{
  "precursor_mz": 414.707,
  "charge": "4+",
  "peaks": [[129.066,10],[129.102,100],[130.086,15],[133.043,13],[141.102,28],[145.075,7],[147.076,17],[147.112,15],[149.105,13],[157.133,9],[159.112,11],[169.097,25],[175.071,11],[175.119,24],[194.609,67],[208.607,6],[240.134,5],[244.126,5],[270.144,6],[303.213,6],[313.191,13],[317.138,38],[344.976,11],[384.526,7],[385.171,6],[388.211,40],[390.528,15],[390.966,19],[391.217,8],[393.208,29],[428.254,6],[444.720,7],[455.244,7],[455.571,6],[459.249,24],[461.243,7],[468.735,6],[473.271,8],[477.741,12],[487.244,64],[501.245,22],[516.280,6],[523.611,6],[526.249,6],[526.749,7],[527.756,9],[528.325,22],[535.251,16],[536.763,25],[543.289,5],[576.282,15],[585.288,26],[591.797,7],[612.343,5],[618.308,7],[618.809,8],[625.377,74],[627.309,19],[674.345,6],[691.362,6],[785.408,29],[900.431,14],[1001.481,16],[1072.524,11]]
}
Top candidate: RC[+57.0215]VAPATDC[+57.0215]PPQKR
Reliability: almost certain, 99%
Formula: C67H114N24O21S2 | Explained intensity: 56% | Bonds covered: 11 of 13 | Protein: Targeting protein for Xklp2 (Tpx2, A2APB8) | Residues: 147-160 | Species: Mus musculus | Precursor neutral mass: 1654.799 Da | Residues whose order the peaks leave open: R1-C2, P11-Q12
Annotated peaks:
133.043	imm(C(cam))
141.102	internal AP-28
169.097	internal AP
175.119	y1
208.607	b3(2+)
240.134	internal APA
244.126	b4(2+)
270.144	internal PAT
303.213	y2
313.191	y5(2+)
317.138	b2
385.171	internal PATD
388.211	a3
390.528	y10(3+)
393.208	y6(2+)
459.249	a4
487.244	b4
501.245	y8(2+)
527.756	y9-18(2+)
528.325	y4
536.763	y9(2+)
576.282	y10-18(2+)
585.288	y10(2+)
625.377	y5
785.408	y6
900.431	y7
1001.481	y8
1072.524	y9

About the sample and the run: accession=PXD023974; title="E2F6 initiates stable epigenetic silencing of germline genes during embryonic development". The specimen is from Mus musculus. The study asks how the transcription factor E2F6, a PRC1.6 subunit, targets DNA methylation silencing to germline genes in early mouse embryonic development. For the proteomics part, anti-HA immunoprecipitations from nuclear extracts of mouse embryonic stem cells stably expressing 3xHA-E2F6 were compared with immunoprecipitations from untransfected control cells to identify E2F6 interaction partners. The sample: strain: E14TG2a embryonic stem cells; material: nuclear extract; genotype: 3xHA-E2F6 expressing; treatment: anti-HA immunoprecipitation. Spectrometer: Q Exactive Plus.